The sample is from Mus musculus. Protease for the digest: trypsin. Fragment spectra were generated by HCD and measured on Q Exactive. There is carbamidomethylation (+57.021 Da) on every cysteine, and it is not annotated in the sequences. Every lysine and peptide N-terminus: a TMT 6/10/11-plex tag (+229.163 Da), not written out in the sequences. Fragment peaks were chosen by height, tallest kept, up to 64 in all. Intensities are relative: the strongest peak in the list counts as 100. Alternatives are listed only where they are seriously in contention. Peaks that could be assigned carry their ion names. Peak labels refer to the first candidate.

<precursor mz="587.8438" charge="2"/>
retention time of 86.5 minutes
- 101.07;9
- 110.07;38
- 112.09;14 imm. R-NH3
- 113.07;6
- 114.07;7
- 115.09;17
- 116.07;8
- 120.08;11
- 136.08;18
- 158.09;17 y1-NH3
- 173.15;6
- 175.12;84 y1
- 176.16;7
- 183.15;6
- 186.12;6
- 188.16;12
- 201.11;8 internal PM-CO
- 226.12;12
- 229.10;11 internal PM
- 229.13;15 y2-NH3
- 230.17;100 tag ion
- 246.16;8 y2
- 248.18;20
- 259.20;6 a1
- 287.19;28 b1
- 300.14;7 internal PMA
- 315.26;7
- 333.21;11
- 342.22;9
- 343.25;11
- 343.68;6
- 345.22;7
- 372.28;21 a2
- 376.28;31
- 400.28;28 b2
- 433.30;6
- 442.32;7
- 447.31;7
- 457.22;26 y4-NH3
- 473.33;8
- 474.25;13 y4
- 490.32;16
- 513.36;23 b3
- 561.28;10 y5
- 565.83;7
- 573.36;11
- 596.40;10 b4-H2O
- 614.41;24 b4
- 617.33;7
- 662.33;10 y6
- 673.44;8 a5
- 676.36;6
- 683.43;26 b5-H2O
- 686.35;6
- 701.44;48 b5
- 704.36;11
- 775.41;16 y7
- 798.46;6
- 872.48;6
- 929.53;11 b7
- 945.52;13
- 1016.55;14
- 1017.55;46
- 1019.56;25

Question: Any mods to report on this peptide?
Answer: Modifications to report: none.

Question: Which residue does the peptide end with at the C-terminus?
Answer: Arginine [R].

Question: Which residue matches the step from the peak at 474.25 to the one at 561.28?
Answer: Here the gap is 87.03, a match for serine (S) with its residue mass of 87.03.

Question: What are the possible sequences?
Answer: GILTSPMAR
Chance of being right: 99%

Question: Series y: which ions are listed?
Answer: y1, y2, y4, y5, y6 and y7.

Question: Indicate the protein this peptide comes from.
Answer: HEAT repeat-containing protein 5A (Heatr5a, Q5PRF0), residues 1782 to 1790.

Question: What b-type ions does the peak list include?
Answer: b1, b2, b3, b4, b5 and b7.

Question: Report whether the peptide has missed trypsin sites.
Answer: No missed sites.